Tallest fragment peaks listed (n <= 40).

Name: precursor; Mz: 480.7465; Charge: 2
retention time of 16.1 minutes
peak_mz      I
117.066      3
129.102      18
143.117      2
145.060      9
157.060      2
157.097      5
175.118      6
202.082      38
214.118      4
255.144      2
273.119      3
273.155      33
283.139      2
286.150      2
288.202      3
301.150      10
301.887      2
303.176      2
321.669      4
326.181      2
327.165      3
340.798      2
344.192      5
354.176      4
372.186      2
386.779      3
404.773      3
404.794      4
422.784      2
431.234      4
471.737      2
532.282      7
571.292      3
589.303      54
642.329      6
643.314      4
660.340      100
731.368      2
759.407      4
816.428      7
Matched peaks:
175.118: y1 +R
303.176: y2 +Q
431.234: y3 +Q
532.282: y4 +T
589.303: y5 +G
660.340: y6 +A
759.407: y7 +V
816.428: y8 +G
145.060: b2 +SG
202.082: b3 +G
301.150: b4 +V
372.186: b5 +A
286.150: y2-NH3
571.292: y5-H2O
642.329: y6-H2O
643.314: y6-NH3
321.669: y6-H2O^2
283.139: b4-H2O
354.176: b5-H2O
117.066: a2
273.155: a4
344.192: a5
471.737: precursor-H2O^2
129.102: internal GV-CO
157.097: internal GV
214.118: internal GGV
Ranking:
- SGGVAGTQQR, probability 99%
PTMs: none
Monoisotopic mass: 959.4785 Da
Cleavages seen: 8 of 9
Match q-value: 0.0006
Protein match: Hemicentin-1 (HMCN1, A0A2B4SKM3)
Protein positions: 1025-1034
Protein's organism: Stylophora pistillata
Measured neutral mass: 959.478 Da
Residues whose order the peaks leave open: S1-G2

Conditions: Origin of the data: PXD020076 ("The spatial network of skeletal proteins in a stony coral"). The sample under study is from Stylophora pistillata. Sample conditions: material: skeleton (cleaned skeletal powder); treatment: BS3 cross-linking; extract: EDTA-insoluble skeletal organic matrix. Proteins were cut into peptides with trypsin. Which instrument? Q Exactive HF.